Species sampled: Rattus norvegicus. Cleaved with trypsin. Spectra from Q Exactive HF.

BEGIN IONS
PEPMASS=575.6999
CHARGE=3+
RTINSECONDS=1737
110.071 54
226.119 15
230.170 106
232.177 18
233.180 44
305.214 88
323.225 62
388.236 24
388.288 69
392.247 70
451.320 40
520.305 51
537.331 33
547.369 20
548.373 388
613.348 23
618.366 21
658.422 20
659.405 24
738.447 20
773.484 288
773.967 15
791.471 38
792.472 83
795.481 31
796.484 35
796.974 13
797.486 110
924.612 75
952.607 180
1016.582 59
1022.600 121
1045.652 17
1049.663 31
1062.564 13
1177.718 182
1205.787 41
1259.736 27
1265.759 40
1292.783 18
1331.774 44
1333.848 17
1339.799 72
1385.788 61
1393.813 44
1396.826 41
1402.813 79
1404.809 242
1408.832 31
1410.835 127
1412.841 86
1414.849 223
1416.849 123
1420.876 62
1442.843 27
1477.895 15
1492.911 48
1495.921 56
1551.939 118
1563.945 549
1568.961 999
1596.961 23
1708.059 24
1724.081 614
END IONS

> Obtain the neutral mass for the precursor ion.
With 1.00728 as the proton mass, (m/z − 1.00728) × 3 = 1724.078 Da.

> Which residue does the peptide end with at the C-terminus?
Lysine [K].

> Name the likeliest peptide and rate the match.
[TMTpro]-SQK[TMTpro]PQPK[TMTpro] [very strong]

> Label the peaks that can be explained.
  548.37 y2
  773.48 y4
  1177.72 b5
  952.61 b3
  305.21 intact tag
  924.61 a3
  392.25 b1
  520.31 b2
  1205.79 y5
  451.32 y1
  1049.66 b4
  659.41 y3-NH3
  658.42 y3-H2O
  1333.85 y6

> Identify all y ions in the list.
y1, y2, y4, y5 and y6.

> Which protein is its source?
Metabotropic glycine receptor (Gpr158, D4A6L0), residues 931 to 937.

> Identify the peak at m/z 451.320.
Assignment for m/z 451.320: y1, i.e. the last residue (K), charge 1+.

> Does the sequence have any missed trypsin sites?
There are none.